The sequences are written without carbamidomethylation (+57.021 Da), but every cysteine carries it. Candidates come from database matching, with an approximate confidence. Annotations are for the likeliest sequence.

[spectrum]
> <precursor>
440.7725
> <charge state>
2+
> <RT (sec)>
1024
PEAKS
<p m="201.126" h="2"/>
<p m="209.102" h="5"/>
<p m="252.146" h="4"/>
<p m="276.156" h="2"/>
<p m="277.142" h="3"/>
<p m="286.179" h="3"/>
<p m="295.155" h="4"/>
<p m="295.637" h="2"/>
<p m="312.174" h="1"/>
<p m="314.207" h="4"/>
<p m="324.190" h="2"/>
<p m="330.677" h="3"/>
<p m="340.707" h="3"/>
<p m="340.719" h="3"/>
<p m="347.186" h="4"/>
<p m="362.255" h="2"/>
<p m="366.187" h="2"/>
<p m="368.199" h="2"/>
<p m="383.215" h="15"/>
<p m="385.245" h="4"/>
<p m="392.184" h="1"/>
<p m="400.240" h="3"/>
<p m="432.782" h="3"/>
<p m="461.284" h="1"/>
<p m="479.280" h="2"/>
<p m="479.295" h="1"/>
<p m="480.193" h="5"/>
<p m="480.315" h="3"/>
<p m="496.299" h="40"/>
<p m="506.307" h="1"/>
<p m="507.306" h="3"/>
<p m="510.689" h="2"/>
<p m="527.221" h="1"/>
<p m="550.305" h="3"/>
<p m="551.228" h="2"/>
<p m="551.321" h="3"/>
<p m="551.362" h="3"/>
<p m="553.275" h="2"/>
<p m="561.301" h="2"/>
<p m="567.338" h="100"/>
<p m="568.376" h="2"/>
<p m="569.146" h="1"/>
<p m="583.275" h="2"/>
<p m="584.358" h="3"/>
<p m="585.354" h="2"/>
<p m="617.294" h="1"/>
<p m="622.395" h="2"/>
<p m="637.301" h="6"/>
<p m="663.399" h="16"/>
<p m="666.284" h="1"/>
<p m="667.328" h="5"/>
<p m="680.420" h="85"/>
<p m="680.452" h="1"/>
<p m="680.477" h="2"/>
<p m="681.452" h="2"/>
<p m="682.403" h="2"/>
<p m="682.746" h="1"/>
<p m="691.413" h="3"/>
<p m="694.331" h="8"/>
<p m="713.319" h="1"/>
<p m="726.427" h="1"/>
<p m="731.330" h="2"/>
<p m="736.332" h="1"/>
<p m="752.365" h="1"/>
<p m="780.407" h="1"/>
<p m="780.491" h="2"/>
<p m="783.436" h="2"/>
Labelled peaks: y_2 312.17, y_3 383.22, y_4 496.30, y_5 567.34, y_6 680.42, y_6++ 340.72, b_2 201.13, b_3 314.21, b_4 385.25, y_2-NH3 295.16, y_3-NH3 366.19, y_5-NH3 550.31, y_6-NH3 663.40, b_5-H2O 480.32, b_6-H2O 551.36, int. AH 209.10
Assignment: TVIAIAHR (prob. 99%)
Calculated monoisotopic mass: 879.5290 Da; Mass error: +1.6 ppm; Matched intensity: 71%; Backbone bonds with an ion: 5 of 7; Measured neutral mass: 879.530 Da; Order taken from the database: T1-V2, H7-R8

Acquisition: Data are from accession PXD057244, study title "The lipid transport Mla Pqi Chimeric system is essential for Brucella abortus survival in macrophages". This sample is of Brucella abortus origin. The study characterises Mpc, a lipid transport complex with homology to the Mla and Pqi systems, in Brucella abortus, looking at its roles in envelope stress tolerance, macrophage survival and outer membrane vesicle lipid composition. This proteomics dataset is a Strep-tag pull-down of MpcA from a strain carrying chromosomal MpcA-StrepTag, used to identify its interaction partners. Experimental condition: material: cell lysate; extract: Strep-tag affinity pull-down of MpcA (MagStrep XT beads). Protein cleavage by trypsin. Measurements were performed with timsTOF Pro as the instrument.